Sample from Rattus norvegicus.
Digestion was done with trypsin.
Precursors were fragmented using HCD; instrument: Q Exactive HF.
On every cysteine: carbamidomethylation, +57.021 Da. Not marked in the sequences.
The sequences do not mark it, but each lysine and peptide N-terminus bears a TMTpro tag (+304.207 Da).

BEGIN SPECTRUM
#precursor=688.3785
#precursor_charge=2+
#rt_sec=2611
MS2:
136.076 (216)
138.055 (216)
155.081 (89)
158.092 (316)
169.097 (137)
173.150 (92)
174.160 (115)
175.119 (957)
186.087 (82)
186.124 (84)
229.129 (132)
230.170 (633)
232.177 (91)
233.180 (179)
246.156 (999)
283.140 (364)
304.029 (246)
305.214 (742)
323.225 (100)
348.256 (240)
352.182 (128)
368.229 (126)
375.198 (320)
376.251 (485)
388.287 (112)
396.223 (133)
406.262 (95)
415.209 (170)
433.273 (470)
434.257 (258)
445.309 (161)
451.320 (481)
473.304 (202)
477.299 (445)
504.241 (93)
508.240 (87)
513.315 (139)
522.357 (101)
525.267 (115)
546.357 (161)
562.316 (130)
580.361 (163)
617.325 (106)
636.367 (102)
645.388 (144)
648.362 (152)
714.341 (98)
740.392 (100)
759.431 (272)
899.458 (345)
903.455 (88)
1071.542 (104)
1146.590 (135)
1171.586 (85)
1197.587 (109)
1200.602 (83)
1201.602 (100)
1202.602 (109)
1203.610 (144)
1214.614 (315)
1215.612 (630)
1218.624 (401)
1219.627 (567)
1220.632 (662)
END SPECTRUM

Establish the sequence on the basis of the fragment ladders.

The precursor m/z of 688.3785 at charge 2+ translates to a neutral mass of 1374.742 Da.

The y ladder begins at 19.018 (water plus a proton) and is read from the C-terminus:
y1 175.119: +156.101 = R
y2 246.156: +71.037 = A
y3 375.198: +129.042 = E
y4 504.241: +129.043 = E
y5 617.325: +113.084 = L/I
y 899.458: +282.133 = a gap, left open
Difference between MH+ and the last y ion: 476.29 = a mass that would fit A + T, after taking off the terminal +304.21

b ladder from the N-terminus, baseline proton = 1.007:
b1 376.251: +375.244 = A with the terminal +304.21
b2 477.299: +101.048 = T
b4 645.388: +168.089 = a mass that would fit A + P
b5 759.431: +114.043 = N

That gives AT(168.089 Da)NLEEAR; these steps do not settle the rest. L stands for leucine or isoleucine, which have the same mass.

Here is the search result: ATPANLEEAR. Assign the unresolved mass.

168.089: PA, 168.090 by calculation
Calculated mass 1374.743 Da; observed 1374.742 Da.

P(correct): 99%
Fragment assignments:
- 158.092: y1-NH3
- 175.119: y1
- 229.129: y2-NH3
- 246.156: y2
- 283.140: internal-PAN
- 305.214: whole tag
- 348.256: a1
- 375.198: y3
- 376.251: b1
- 396.223: internal-PANL
- 477.299: b2
- 504.241: y4
- 525.267: internal-PANLE
- 546.357: a3
- 617.325: y5
- 645.388: b4
- 714.341: y6-NH3
- 759.431: b5
- 899.458: y8